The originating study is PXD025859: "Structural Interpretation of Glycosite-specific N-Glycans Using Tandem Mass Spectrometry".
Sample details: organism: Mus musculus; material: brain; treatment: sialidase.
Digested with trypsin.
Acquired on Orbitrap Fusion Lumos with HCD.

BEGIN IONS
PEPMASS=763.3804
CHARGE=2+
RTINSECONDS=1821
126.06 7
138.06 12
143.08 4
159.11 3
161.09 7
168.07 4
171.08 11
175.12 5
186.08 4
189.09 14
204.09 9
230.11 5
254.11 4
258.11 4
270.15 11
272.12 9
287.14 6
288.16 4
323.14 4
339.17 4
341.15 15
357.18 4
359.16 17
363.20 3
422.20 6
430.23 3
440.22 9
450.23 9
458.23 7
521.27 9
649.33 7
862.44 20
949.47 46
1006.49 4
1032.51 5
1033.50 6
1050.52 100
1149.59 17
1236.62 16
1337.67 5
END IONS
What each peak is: a2 (161.09) | b2-H2O (171.08) | y1 (175.12) | b2 (189.09) | int(TSV-H2O) (270.15) | b3-H2O (272.12) | int(QAS) (287.14) | int(TSV) (288.16) | b4-H2O (359.16) | y3 (363.20) | y4 (450.23) | b5-H2O (458.23) | y5 (521.27) | y6 (649.33) | y8 (862.44) | y9 (949.47) | y10-H2O (1032.51) | y10-NH3 (1033.50) | y10 (1050.52) | y11 (1149.59) | y12 (1236.62) | y13 (1337.67)
Sequences that fit:
- TSTSVTSVNQASTSR (confidence 0.99)
Theoretical neutral mass: 1524.7380 Da; Explained intensity: 76%; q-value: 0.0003; Residues whose order the peaks leave open: T1-S2, V8-N9, T13-S14